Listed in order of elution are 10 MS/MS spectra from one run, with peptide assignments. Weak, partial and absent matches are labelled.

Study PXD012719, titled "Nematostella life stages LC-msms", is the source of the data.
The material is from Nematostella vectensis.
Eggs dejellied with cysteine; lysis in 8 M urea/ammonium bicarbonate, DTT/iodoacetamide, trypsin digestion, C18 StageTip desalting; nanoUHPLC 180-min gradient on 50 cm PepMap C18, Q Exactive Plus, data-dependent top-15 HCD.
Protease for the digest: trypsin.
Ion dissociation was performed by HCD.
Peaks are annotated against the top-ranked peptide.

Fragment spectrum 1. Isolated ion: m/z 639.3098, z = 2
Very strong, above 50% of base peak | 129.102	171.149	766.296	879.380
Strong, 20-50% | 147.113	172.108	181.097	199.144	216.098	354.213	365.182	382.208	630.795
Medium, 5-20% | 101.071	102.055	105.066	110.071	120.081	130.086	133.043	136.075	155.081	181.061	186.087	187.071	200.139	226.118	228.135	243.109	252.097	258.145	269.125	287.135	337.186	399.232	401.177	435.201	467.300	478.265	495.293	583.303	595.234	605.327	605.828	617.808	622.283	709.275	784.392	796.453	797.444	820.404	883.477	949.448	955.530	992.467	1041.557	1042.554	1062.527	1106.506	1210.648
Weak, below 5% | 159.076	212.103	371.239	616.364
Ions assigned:
147.113  y1 +K
435.201  y3 +C[+57.0215]Q
595.234  y4 +C[+57.0215]
709.275  y5 +N
766.296  y6 +G
879.380  y7 +L
992.467  y8 +I
1106.506  y9 +N
172.108  b1 +[+43.0058]-K
399.232  b3 +NI
129.102  y1-H2O
130.086  y1-NH3
258.145  y2-NH3
269.125  b2-NH3
382.208  b3-NH3
495.293  b4-NH3
371.239  a3
630.795  precursor-NH3^2
101.071  immonium Q
133.043  immonium C(cam)
Best match: [+43.0058]-KNILGNC[+57.0215]C[+57.0215]QK
Reliability: high, 90%

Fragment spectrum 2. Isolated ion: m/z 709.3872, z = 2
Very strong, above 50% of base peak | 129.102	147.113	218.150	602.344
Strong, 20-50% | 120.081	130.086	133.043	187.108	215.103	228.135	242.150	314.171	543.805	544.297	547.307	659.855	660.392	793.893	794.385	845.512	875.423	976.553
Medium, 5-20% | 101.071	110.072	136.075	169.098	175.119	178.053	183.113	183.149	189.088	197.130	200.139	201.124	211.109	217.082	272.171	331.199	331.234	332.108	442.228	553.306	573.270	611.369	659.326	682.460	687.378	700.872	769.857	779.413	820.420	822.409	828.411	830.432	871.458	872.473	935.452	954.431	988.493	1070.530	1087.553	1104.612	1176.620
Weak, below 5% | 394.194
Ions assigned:
147.113  y1 +K
218.150  y2 +A
331.234  y3 +I
547.307  y5 +SE
660.392  y6 +L
845.512  y7 +K[+57.0215]
976.553  y8 +M
1104.612  y9 +Q
602.344  y10^2 +V
659.855  y11^2 +D
215.103  b2 +VD
314.171  b3 +V
442.228  b4 +Q
573.270  b5 +M
871.458  b7 +K[+57.0215]L
1087.553  b9 +SE
129.102  y1-H2O
130.086  y1-NH3
200.139  y2-H2O
201.124  y2-NH3
543.805  y9-H2O^2
544.297  y9-NH3^2
1070.530  b9-NH3
187.108  a2
700.872  precursor-NH3^2
189.088  internal-SE-CO
217.082  internal-SE
228.135  internal-VQ
101.071  immonium Q
Best match: VDVQMK[+57.0215]LSEIAK
Reliability: high, 90%

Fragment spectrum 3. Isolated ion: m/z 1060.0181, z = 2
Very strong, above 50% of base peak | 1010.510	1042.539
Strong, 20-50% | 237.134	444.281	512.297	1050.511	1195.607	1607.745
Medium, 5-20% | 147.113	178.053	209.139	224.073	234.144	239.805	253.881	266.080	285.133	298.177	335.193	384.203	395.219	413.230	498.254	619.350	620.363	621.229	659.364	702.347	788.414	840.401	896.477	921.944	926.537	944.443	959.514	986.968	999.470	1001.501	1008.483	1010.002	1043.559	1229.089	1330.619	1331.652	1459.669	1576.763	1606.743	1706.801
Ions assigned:
147.113  y1 +K
234.144  y2 +S
335.193  y3 +T
498.254  y4 +Y
702.347  y6 +GF
944.443  y8 +QN
1330.619  y12
1459.669  y13 +E
1606.743  y14 +F
921.944  y16^2 +HV
413.230  b3 +KFH
512.297  b4 +V
659.364  b5 +F
788.414  b6 +E
986.968  y17-NH3^2
395.219  b3-H2O
1050.511  precursor-H2O^2
384.203  internal-FHV
1607.745  y14 iso1
Best match: KFHVFEGLSEQNGFYTSK isolated at M+1
Reliability: very high, 99%

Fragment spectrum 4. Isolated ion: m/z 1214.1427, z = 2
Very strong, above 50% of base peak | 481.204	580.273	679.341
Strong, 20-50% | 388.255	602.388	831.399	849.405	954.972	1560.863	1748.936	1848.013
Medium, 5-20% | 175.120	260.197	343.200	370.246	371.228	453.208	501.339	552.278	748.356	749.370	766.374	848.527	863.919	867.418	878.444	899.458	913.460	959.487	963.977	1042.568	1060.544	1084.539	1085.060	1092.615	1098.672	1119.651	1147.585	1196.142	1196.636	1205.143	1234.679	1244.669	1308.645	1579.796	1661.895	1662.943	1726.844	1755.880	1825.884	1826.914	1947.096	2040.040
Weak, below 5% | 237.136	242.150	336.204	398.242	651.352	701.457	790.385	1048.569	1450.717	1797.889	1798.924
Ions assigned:
260.197  y2 +LK
388.255  y3 +Q
501.339  y4 +I
602.388  y5 +T
701.457  y6 +V
848.527  y7 +F
1119.651  y10 +AAE
1234.679  y11 +D
1560.863  y14 +PTK
1661.895  y15 +T
1748.936  y16 +S
1848.013  y17 +V
1947.096  y18 +V
1042.568  y19^2 +H
481.204  b4
580.273  b5 +V
679.341  b6 +V
766.374  b7 +S
867.418  b8 +T
1308.645  b12
1450.717  b14 +AA
790.385  b15^2 +E
1726.844  b16 +F
863.919  b16^2
1825.884  b17 +V
913.460  b17^2
963.977  b18^2 +T
2040.040  b19 +I
1084.539  b20^2 +Q
370.246  y3-H2O
371.228  y3-NH3
748.356  b7-H2O
849.405  b8-H2O
954.972  b18-H2O^2
453.208  a4
552.278  a5
1205.143  precursor-H2O^2
237.136  internal-VH
242.150  internal-IQ
336.204  internal-VHV
343.200  internal-TIQ
Best match: [+27.9949]-SEVHVVSTPTKDAAEFVTIQLK
Reliability: moderate, 80%
Runners-up: S[+27.9949]EVHVVSTPTKDAAEFVTIQLK (very low, 5%)

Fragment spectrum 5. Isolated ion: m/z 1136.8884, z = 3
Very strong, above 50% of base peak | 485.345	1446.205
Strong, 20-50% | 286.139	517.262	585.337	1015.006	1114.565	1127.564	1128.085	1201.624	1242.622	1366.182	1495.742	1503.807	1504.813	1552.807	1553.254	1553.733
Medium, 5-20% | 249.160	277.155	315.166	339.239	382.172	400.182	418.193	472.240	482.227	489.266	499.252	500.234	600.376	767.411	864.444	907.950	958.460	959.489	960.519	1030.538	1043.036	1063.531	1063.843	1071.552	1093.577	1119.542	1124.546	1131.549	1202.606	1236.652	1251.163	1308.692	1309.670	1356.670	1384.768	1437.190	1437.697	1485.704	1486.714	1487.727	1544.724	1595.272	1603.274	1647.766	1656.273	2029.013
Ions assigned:
485.345  y4
600.376  y5 +D
959.489  y8 +TEE
1030.538  y9 +A
1242.622  y11 +PD
1356.670  y12 +N
1485.704  y13 +E
907.950  y16^2 +SNK
958.460  y17^2 +T
2029.013  y18 +L
1015.006  y18^2
1071.552  y19^2 +I
1128.085  y20^2 +L
1201.624  y21^2 +F
1251.163  y22^2 +V
1308.692  y23^2 +D
1366.182  y24^2 +D
1446.205  y25^2 +C[+57.0215]
1495.742  y26^2 +V
1603.274  y28^2 +TN
418.193  b4
517.262  b5 +V
1127.564  y10-H2O
1437.190  y25-H2O^2
1437.697  y25-NH3^2
1486.714  y26-H2O^2
286.139  b3-H2O
400.182  b4-H2O
499.252  b5-H2O
500.234  b5-NH3
489.266  a5
315.166  internal-TNV
339.239  internal-PLK
Best match: TTTNVC[+57.0215]DDVFLILTSNKENPDATEEDPLKK isolated at M+1
Reliability: very high, 99%

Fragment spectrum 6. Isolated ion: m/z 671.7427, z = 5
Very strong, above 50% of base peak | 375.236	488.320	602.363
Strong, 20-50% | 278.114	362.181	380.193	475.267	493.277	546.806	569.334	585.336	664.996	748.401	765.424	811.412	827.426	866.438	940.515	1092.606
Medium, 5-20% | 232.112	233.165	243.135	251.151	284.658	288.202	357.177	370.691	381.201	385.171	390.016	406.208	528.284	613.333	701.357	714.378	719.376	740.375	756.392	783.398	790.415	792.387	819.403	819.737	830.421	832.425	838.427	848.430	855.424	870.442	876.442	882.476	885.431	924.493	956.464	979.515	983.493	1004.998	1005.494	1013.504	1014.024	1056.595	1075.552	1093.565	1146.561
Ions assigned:
288.202  y2 +LR
375.236  y3 +S
488.320  y4 +L
602.363  y5 +N
765.424  y6 +Y
983.493  y8 +SM
1146.561  y9 +Y
792.387  y20^3
1075.552  y27^3
243.135  b2 +EL
380.193  b3 +H
493.277  b4 +L
719.376  b6 +PE
866.438  b7 +F
979.515  b8 +L
1093.565  b9 +N
1004.998  b17^2
585.336  y5-NH3
748.401  y6-NH3
362.181  b3-H2O
475.267  b4-H2O
701.357  b6-H2O
848.430  b7-H2O
251.151  internal-LH
278.114  internal-YN
357.177  internal-NIE
714.378  internal-PEFLNI
1005.494  b17^2 iso1
Best match: ELHLPEFLNIEKDVTDDKAYSMYNLSLR isolated at M+1
Reliability: very high, 99%

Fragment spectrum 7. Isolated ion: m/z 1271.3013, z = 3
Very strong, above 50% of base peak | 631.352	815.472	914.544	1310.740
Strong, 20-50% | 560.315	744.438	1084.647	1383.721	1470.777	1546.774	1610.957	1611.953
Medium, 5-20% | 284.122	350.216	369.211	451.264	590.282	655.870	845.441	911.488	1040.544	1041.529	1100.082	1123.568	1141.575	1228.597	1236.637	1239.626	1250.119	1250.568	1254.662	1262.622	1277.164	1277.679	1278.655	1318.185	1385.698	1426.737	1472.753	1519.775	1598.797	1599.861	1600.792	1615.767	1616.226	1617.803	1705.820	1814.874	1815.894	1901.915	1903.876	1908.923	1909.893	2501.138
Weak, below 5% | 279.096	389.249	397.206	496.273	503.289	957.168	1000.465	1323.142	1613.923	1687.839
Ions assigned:
389.249  y3 +TLR
503.289  y4 +N
560.315  y5 +G
631.352  y6 +A
744.438  y7 +I
815.472  y8 +A
914.544  y9 +V
1084.647  y11 +GI
1310.740  y13 +PE
655.870  y13^2
1470.777  y14 +C[+57.0215]
1814.874  y17 +SEQ
1901.915  y18 +S
1385.698  y26^2
350.216  b3 +VHL
451.264  b4 +T
911.488  b8
1040.544  b9 +E
1141.575  b10 +T
1254.662  b11 +L
1383.721  b12 +E
1546.774  b13 +Y
1617.803  b14 +A
1908.923  b17 +SGF
1250.568  b22^2
1123.568  b10-H2O
284.122  internal-PEG
397.206  internal-PEGI
496.273  internal-PEGIV
590.282  internal-PLSYE
Best match: VHLTPLSYETLEYASGFSSEQC[+57.0215]PEGIVAIAGNTLR isolated at M+2
Reliability: very high, 99%

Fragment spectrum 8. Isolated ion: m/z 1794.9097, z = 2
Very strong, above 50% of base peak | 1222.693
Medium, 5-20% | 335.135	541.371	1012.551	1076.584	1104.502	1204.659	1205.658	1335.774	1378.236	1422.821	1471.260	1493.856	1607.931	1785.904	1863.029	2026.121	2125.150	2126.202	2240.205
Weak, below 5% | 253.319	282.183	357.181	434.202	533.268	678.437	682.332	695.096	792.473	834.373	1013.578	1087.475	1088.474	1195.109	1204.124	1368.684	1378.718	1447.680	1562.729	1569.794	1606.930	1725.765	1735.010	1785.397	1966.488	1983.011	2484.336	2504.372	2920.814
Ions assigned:
541.371  y5
678.437  y6 +H
792.473  y7 +N
1012.551  y9 +GY
1222.693  y11 +PL
1335.774  y12 +I
1422.821  y13 +S
1493.856  y14 +A
1606.930  y15 +I
1735.010  y16 +Q
1863.029  y17 +Q
2026.121  y18 +Y
1013.578  y18^2
2125.150  y19 +V
2240.205  y20 +D
2484.336  y22 +ML
335.135  b3 +GNY
434.202  b4 +V
533.268  b5 +V
834.373  b8 +DAD
1104.502  b11 +GNV
1562.729  b15
1725.765  b16 +Y
1205.658  y11-NH3
1087.475  b11-NH3
1785.397  precursor-H2O^2
1785.904  precursor-NH3^2
282.183  internal-PAL
682.332  internal-PLGYNH
1088.474  b11-NH3 iso1
1607.931  y15 iso1
Best match: GNYVVDADGNVMLDVYQQIASIPLGYNHPALLK isolated at M+1
Reliability: high, 95%

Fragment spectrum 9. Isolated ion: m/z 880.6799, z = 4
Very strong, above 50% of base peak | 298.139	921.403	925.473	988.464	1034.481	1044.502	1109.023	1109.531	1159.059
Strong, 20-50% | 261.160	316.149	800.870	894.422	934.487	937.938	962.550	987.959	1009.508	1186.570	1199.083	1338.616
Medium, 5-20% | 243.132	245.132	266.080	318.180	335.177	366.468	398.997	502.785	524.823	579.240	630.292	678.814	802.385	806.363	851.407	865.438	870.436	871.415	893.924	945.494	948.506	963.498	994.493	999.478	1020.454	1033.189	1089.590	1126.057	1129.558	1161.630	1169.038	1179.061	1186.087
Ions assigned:
335.177  y3 +GMK
579.240  y5 +DE
806.363  y7 +NL
921.403  y8 +D
1034.481  y9 +L
261.160  b2 +FL
318.180  b3 +G
925.473  b16^2
1129.558  b19^2 +FFN
1186.570  b20^2 +N
1109.023  y19-H2O^2
1109.531  y19-NH3^2
Best match: FLGEPVN[+0.9840]LREQHDALEFFNNLLDNLDEGMK isolated at M+1
Reliability: low, 55%
Runners-up: FLGEPVNLREQ[+0.9840]HDALEFFNNLLDNLDEGMK isolated at M+1 (very low, 15%); FLGEPVNLREQHDALEFFN[+0.9840]NLLDNLDEGMK isolated at M+1 (very low, 10%)

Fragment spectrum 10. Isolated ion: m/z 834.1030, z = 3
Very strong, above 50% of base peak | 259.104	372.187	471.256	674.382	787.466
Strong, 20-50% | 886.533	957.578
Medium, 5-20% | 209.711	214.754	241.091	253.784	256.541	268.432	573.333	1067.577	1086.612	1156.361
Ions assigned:
573.333  y5
674.382  y6 +T
787.466  y7 +I
886.533  y8 +V
957.578  y9 +A
1086.612  y10 +E
259.104  b3 +[+43.0058]-GSA
372.187  b4 +L
471.256  b5 +V
241.091  b3-H2O
Best match: [+43.0058]-GSALVILAEGAEEMEAVITADVLR
Reliability: low, 40%